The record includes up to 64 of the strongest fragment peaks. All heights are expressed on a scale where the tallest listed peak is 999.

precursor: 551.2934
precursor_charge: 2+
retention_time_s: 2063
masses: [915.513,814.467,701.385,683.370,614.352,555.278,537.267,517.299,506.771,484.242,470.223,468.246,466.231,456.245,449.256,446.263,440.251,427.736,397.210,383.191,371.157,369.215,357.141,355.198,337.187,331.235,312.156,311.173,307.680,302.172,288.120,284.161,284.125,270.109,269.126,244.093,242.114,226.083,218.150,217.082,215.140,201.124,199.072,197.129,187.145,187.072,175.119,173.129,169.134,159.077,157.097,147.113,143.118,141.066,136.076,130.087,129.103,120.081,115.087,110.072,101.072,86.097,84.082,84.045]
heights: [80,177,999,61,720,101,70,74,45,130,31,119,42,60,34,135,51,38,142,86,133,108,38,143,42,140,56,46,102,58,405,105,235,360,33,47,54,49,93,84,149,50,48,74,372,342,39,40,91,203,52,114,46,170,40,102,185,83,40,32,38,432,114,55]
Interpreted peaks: 84.08 immonium K-NH3, 86.10 immonium L/I, 129.10 y1-H2O, 130.09 y1-NH3, 147.11 y1, 159.08 a2, 187.07 b2, 187.15 int. TL-CO, 197.13 int. TL-H2O, 199.07 int. DT-H2O, 201.12 y2-NH3, 215.14 int. TL, 217.08 int. DT, 218.15 y2, 270.11 b3-H2O, 284.13 int. PAD, 284.16 int. TLS-H2O, 288.12 b3, 302.17 int. TLS, 307.68 y6++, 331.24 y3, 369.22 int. LSPA, 371.16 int. SPAD, 383.19 b4-H2O, 397.21 int. PADL, 446.26 y4, 449.26 y9-H2O++, 468.25 int. PADLA, 470.22 b5-H2O, 506.77 y10-H2O++, 517.30 y5, 614.35 y6, 683.37 y7-H2O, 701.39 y7, 814.47 y8, 915.51 y9
Likeliest peptide: ADTLSPADLAK
How sure: 99%
Modified residues: none
Chemical formula: C47H80N12O18
Monoisotopic mass: 1100.5714 Da
Matched intensity: 80%
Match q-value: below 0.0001
Protein's organism: Gibberella zeae
Residues the ladder does not order: A1-D2

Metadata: Organism: Fusarium graminearum. Experimental condition: extract: stress granule-enriched fraction. Proteolytic enzyme: trypsin. Measurements were performed with Q Exactive as the instrument.